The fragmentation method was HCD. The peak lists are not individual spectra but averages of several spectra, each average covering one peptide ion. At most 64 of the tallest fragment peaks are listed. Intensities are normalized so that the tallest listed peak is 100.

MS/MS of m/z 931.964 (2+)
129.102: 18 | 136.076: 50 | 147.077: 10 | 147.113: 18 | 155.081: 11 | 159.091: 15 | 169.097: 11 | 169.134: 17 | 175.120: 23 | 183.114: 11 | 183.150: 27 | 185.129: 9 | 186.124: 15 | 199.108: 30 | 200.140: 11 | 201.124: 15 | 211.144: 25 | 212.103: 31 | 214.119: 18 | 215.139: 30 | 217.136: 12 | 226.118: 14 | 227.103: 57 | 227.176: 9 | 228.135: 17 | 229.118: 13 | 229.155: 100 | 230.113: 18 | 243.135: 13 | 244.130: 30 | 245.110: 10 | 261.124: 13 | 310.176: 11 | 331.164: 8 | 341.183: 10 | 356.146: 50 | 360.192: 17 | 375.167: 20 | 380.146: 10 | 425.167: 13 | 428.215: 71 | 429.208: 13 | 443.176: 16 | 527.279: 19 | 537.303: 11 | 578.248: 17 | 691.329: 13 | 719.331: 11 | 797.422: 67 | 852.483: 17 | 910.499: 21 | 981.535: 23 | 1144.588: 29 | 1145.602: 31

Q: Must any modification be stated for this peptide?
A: No, there is none to report.

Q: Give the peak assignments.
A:
* 147.113 = y1
* 310.176 = y2
* 537.303 = y4
* 797.422 = y6
* 910.499 = y7
* 981.535 = y8
* 1144.588 = y9
* 227.103 = b2
* 356.146 = b3
* 443.176 = b4
* 719.331 = b6
* 129.102 = y1-H2O
* 425.167 = b4-H2O
* 199.108 = a2
* 691.329 = a6
* 375.167 = PYN internal
* 380.146 = ESY internal
* 136.076 = immonium Y
* 1145.602 = y9 M+1

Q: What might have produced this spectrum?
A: PEESYLYALPYNLYK (0.99)

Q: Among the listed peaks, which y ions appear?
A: y1, y2, y4, y6, y7, y8 and y9.

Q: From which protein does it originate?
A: Acetate kinase (ackA, P0A6A3), residues 158 to 172.